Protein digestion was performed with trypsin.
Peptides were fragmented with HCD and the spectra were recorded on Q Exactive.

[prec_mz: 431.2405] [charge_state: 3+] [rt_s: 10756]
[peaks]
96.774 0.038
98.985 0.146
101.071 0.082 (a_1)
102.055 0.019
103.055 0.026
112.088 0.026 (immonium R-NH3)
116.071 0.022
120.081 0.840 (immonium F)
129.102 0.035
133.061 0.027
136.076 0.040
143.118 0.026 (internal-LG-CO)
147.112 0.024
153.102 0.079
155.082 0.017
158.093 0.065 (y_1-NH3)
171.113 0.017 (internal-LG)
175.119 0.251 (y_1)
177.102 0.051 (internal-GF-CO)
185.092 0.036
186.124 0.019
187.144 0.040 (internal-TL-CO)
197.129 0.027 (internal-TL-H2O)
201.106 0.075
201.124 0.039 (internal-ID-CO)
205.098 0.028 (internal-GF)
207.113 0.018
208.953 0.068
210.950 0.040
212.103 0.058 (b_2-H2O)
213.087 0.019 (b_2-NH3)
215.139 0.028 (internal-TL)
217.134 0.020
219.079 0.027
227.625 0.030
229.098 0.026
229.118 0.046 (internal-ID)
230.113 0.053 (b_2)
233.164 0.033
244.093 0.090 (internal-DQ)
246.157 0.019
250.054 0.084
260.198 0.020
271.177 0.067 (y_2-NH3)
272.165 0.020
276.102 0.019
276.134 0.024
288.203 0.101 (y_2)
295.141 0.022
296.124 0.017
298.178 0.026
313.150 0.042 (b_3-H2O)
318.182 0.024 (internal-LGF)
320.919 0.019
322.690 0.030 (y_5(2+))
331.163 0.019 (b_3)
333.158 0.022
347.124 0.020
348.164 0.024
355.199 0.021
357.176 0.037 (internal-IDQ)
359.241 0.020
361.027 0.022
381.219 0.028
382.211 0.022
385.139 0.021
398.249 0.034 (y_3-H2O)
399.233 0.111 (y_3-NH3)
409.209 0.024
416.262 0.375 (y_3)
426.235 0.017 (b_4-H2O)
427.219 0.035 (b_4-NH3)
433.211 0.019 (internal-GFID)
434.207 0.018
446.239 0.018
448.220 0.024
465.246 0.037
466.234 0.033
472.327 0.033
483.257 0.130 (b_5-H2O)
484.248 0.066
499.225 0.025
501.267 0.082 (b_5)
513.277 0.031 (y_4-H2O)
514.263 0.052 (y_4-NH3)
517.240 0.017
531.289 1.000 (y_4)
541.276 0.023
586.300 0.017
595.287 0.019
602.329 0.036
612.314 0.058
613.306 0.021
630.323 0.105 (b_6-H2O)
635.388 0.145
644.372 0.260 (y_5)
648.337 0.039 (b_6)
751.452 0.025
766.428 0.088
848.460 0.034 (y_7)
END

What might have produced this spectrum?
  QTTLGFIDQLR [very strong]

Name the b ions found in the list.
b2, b3, b5 and b6.

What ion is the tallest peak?
The ion y_4 gives the peak at m/z 531.289; it corresponds to the last 4 residues (DQLR), charge 1+.

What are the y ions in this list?
y1, y2, y3, y4, y5 and y7.

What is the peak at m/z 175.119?
The ion y_1 accounts for m/z 175.119: the last residue (R), charge 1+.